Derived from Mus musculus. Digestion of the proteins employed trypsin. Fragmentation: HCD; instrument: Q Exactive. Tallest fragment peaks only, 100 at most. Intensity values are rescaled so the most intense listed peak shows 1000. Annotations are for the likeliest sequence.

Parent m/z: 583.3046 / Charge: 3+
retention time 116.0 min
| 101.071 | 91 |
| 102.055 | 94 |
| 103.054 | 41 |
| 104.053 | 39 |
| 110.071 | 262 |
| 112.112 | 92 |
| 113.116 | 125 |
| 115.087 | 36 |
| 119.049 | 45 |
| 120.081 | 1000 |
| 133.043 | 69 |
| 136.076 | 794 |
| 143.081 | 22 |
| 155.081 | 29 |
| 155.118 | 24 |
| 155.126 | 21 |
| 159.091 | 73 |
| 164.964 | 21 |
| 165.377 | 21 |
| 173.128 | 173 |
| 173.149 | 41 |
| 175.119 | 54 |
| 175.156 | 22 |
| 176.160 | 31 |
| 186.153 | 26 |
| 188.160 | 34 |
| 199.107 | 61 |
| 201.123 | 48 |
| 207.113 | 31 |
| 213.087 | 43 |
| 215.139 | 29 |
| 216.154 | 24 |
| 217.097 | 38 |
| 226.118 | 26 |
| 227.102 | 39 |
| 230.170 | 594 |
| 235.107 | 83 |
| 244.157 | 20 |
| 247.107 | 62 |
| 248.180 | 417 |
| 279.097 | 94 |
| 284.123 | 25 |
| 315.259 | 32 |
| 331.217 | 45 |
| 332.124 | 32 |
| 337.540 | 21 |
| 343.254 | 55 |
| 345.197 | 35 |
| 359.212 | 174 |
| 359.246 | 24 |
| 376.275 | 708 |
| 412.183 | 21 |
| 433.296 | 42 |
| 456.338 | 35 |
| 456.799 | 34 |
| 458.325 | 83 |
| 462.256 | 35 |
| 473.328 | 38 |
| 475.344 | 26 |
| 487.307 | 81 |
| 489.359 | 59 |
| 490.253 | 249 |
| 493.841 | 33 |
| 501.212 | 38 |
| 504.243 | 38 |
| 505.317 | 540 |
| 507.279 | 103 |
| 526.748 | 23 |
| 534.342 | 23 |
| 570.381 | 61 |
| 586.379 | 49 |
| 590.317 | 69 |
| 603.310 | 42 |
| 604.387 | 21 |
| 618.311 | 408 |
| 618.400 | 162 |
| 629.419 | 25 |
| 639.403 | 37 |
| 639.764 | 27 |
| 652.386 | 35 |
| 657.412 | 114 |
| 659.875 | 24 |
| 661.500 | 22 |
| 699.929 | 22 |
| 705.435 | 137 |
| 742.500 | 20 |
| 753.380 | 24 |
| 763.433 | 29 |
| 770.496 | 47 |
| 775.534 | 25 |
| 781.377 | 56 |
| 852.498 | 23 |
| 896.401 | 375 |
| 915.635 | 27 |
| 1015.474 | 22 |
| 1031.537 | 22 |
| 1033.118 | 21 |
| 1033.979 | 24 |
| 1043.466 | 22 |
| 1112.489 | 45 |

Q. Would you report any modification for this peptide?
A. Yes: a TMT 6/10/11-plex tag on the N-terminus and a TMT 6/10/11-plex tag on K10.

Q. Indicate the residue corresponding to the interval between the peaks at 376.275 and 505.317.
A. The step is 129.042; glutamate (E) has residue mass 129.043 and matches it.

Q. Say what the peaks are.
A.
376.275: y1 +K(tmt)
505.317: y2 +E
618.400: y3 +L
705.435: y4 +S
852.498: y5 +F
359.212: b1 +(tmt)-E
490.253: b2 +M
618.311: b3 +Q
781.377: b4 +Y
896.401: b5 +D
1043.466: b6 +F
359.246: y1-17
487.307: y2-18
244.157: y2-18^2
1112.489: b7-18
331.217: a1
462.256: a2
590.317: a3
753.380: a4
1015.474: a6
173.128: internal SL-28
201.123: internal SL
207.113: internal FS-28
217.097: internal FS-18
235.107: internal FS
279.097: internal YD
101.071: Q immonium
102.055: E immonium
104.053: M immonium
120.081: F immonium
136.076: Y immonium
230.170: whole tag

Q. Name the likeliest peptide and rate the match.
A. (tmt)-EMQYDFSLEK(tmt)
P(correct): 99%